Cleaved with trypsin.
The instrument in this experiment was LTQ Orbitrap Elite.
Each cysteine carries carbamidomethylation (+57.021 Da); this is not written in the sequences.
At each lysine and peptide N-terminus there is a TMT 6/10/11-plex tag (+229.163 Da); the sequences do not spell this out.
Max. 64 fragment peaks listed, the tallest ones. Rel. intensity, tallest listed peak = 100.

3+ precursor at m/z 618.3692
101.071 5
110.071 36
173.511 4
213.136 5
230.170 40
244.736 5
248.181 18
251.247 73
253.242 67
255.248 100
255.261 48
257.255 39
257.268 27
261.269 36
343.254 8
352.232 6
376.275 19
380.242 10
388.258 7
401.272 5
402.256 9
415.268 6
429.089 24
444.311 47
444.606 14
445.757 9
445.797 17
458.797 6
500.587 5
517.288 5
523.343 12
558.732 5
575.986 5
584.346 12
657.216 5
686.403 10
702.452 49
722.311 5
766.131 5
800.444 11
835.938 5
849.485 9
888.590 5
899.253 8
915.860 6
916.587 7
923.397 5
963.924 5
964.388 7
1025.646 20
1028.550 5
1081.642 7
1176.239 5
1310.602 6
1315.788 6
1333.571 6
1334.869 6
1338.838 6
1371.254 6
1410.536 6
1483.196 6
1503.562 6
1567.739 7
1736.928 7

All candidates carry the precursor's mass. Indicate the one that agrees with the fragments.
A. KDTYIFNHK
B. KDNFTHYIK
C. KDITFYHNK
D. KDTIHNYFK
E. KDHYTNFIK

D, sequence KDTIHNYFK. Matched b and y ions by option: 3 for A, 2 for B, 4 for C, 9 for D and 2 for E.

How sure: high, 99%
Assignments: y1 376.275; y2 523.343; y3 686.403; y4 800.444; b2 702.452; b3++ 402.256; b4 916.587; b4++ 458.797; b6++ 584.346; y6-NH3++ 517.288; a4 888.590; imm H 110.071; intact tag 230.170